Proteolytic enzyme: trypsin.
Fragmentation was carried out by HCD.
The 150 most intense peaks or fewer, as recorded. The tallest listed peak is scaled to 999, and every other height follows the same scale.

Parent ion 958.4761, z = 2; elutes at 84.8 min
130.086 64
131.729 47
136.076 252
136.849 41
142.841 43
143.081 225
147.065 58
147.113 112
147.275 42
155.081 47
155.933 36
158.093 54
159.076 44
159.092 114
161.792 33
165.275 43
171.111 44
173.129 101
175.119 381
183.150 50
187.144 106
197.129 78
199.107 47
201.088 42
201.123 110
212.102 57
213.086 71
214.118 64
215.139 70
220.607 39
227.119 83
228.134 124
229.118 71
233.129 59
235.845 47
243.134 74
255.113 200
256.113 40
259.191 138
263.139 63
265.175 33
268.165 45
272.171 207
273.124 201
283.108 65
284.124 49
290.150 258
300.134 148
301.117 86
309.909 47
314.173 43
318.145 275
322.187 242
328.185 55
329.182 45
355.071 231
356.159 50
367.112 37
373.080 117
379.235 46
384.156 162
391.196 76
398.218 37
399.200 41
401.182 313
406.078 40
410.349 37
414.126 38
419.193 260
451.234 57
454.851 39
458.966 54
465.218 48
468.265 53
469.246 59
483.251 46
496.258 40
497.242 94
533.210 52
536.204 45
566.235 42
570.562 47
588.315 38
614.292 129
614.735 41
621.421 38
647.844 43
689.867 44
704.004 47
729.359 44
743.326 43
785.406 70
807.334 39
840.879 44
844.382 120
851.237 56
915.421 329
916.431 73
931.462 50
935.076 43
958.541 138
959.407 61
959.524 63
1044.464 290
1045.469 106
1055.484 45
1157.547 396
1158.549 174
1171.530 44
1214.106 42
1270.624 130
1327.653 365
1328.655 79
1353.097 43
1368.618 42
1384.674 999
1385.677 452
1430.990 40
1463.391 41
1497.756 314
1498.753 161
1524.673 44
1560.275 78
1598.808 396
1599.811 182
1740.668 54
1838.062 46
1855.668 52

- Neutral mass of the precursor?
  It comes to 1914.938 Da, via (m/z − 1.00728) × 2.

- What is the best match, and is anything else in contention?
  1) (ac)-QFTIGGLLEATEYEFR: high, 99%

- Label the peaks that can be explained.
  1384.67 → y12
1385.68 → y12 13C
1157.55 → y9
1598.81 → y14
175.12 → y1
1327.65 → y11
915.42 → y7
1497.76 → y13
401.18 → b3-H2O
1044.46 → y8
318.15 → b2
419.19 → b3
290.15 → a2
136.08 → Imm-Y
322.19 → y2
143.08 → a1
1599.81 → y14 13C
1158.55 → y9 13C
1498.75 → y13 13C
300.13 → b2-H2O
1270.62 → y10
614.29 → y4
228.13 → internal-IGG
844.38 → y6
1045.47 → y8 13C
187.14 → internal-TI-CO
301.12 → b2-NH3
1328.66 → y11 13C
197.13 → internal-TI-H2O
391.20 → a3
243.13 → internal-LE
916.43 → y7 13C
215.14 → internal-TI
451.23 → y3
158.09 → y1-NH3
329.18 → internal-TIGG
171.11 → internal-IG
314.17 → internal-LEA
201.09 → internal-EA

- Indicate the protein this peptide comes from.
  Titin (TTN, Q8WZ42), residues 31416 to 31431.

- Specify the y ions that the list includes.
  y1, y2, y3, y4, y6, y7, y8, y9, y10, y11, y12, y13 and y14.